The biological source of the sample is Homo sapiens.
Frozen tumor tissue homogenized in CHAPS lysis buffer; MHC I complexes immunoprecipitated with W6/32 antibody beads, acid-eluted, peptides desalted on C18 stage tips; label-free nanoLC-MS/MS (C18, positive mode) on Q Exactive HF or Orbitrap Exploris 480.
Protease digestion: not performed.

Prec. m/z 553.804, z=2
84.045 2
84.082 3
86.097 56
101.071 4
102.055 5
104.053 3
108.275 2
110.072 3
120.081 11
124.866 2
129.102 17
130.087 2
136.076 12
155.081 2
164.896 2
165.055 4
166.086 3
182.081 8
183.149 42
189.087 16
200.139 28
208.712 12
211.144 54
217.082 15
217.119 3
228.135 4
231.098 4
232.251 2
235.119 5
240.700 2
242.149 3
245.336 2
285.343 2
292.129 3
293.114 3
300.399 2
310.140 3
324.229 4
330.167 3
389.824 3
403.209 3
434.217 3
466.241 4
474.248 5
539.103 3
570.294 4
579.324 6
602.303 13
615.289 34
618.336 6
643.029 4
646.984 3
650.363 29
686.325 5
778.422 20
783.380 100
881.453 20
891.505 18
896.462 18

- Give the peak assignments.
  - 84.045: immonium Q-NH3
- 86.097: immonium L/I
- 101.071: immonium Q
- 110.072: immonium H
- 136.076: immonium Y
- 182.081: y1
- 183.149: a2
- 211.144: b2
- 235.119: int(PH)
- 292.129: y2-H2O
- 293.114: y2-NH3
- 310.140: y2
- 324.229: b3
- 403.209: int(PAPH)
- 434.217: int(PHAQ)
- 474.248: int(PAPHA)
- 602.303: int(PAPHAQ)
- 615.289: y5
- 686.325: y6
- 783.380: y7
- 896.462: y8

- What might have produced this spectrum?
  LPLPAPHAQY (prob. 99%)

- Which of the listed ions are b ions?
  b2 and b3.

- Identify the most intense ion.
  m/z 783.380 is due to y7, that is, the last 7 residues (PAPHAQY), charge 1+.

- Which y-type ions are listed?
  y1, y2, y5, y6, y7 and y8.

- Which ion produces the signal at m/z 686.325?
  The signal at m/z 686.325 corresponds to y6, namely the last 6 residues (APHAQY), charge 1+.